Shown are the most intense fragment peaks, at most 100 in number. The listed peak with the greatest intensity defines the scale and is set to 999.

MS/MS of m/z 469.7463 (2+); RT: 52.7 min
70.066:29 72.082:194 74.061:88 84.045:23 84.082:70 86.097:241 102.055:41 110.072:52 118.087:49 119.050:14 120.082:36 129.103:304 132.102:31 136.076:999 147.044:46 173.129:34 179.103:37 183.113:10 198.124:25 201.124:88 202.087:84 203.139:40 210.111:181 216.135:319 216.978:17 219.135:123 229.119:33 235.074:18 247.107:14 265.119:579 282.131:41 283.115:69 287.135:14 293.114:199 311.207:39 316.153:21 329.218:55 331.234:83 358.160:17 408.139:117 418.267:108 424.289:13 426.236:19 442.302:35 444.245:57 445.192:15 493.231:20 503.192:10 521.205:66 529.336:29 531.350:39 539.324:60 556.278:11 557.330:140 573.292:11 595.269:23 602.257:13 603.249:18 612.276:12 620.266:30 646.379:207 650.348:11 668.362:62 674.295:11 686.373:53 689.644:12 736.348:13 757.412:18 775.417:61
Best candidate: YEDISKLA
Conf.: 99%
Other candidates: none in contention
Calculated monoisotopic mass: 937.4757 Da; Intensity explained: 63%; Bonds covered: 6 of 7; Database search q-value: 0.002; Measured neutral mass: 937.478 Da; Stretches of unproven order: L7-A8
Peak identities:
84.045	immonium E-H2O
84.082	immonium K-NH3
86.097	immonium L/I
102.055	immonium E
136.076	immonium Y
198.124	int SK-H2O
201.124	y4-NH3++
203.139	y2
216.135	int SK
229.119	int DI
265.119	a2
293.114	b2
311.207	int ISK-H2O
316.153	int DIS
329.218	int ISK
331.234	y3
358.160	int EDI
408.139	b3
418.267	y4
442.302	int ISKL
444.245	int DISK
445.192	int EDIS
531.350	y5
646.379	y6
736.348	b6
757.412	y7-H2O
775.417	y7

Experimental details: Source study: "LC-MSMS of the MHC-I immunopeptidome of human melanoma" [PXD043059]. Organism of origin: Homo sapiens. Conditions of this sample: extract: MHC class I immunoprecipitated peptides. No protease was used to prepare these peptides. MS instrument: orbitrap.